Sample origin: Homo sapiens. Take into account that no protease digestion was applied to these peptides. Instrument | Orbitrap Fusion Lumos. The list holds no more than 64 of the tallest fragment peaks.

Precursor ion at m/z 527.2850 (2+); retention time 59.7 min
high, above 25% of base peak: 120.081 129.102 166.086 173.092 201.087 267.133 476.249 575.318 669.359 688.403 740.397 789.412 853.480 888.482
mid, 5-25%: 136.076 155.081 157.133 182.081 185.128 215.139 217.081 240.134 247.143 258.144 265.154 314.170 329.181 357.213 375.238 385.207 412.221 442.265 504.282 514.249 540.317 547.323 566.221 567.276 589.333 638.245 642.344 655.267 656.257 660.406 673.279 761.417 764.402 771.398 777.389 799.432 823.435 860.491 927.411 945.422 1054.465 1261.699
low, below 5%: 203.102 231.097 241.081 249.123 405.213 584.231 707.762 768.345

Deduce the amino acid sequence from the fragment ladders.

The precursor ion (m/z 527.2850, charge 2+) has a neutral mass of 1052.555 Da.

y ladder from the C-terminus, baseline water + proton = 19.018:
y1 166.086: +147.068 = F
y2 265.154: +99.068 = V
y3 412.221: +147.067 = F
y4 540.317: +128.096 = K
y5 669.359: +129.042 = E
y6 740.397: +71.038 = A
y7 853.480: +113.083 = L/I
From: last y ion; to: whole peptide (MH+); difference: 200.08 = perhaps A + E (order unknown)

The b series is read from the N-terminus and starts from a proton (1.007):
b2 201.087: +200.080 = perhaps A + E, or C + P (order unknown)
b3 314.170: +113.083 = L/I
b4 385.207: +71.037 = A
b5 514.249: +129.042 = E
b6 642.344: +128.095 = K
b7 789.412: +147.068 = F
b8 888.482: +99.070 = V
Difference between MH+ less water and the last b ion: 147.07 = F

Together the steps give <gap 200.080>LAEKFVF, with each open stretch written as its mass. L is written for L/I.

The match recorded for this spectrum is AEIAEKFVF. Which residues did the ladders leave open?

200.080: AE, 200.080 by calculation
Whole peptide: calculated 1052.554 Da, measured 1052.555.

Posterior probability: 0.99
Fragment assignments:
mz,ion
120.081,imm. F
157.133,internal IA-CO
166.086,y1
173.092,a2
185.128,internal IA
201.087,b2
240.134,internal EK-H2O
247.143,y2-H2O
258.144,internal EK
265.154,y2
314.170,b3
329.181,internal AEK
357.213,a4
375.238,internal KFV
385.207,b4
405.213,internal EKF
412.221,y3
442.265,internal IAEK
476.249,internal AEKF
504.282,internal EKFV
514.249,b5
540.317,y4
642.344,b6
669.359,y5
740.397,y6
761.417,a7
771.398,b7-H2O
789.412,b7
853.480,y7
860.491,a8
888.482,b8